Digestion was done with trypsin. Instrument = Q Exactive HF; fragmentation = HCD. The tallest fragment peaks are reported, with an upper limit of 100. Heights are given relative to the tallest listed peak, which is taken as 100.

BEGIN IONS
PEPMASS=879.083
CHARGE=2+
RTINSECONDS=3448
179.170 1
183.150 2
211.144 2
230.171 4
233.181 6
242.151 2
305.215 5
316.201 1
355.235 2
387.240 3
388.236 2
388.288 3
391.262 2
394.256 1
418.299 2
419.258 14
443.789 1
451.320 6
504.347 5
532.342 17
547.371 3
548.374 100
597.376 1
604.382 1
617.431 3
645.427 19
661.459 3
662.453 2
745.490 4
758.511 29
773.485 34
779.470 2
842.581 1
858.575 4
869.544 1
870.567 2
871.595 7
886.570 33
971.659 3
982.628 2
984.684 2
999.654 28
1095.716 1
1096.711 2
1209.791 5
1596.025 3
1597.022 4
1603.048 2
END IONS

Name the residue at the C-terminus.
Lysine [K].

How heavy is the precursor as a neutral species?
The neutral mass is 1756.151 Da, from (m/z − 1.00728) × 2.

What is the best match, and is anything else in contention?
[+304.2071]-NLLQLLPIPK[+304.2071]
Match confidence: firm

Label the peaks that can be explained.
183.15 (internal-LP-CO); 211.14 (internal-LP); 242.15 (internal-LQ); 305.22 (whole tag); 355.24 (internal-LLQ); 391.26 (a1); 419.26 (b1); 451.32 (y1); 504.35 (a2); 532.34 (b2); 548.37 (y2); 617.43 (a3); 645.43 (b3); 661.46 (y3); 745.49 (a4); 758.51 (y4); 773.49 (b4); 858.58 (a5); 869.54 (b5-NH3); 870.57 (precursor-NH3²⁺); 871.60 (y5); 886.57 (b5); 971.66 (a6); 982.63 (b6-NH3); 984.68 (y6); 999.65 (b6); 1095.72 (y7-NH3); 1096.71 (b7); 1209.79 (b8)

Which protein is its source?
Ligand-dependent nuclear receptor-interacting factor 1 (LRIF1, Q5T3J3), residues 41 to 50.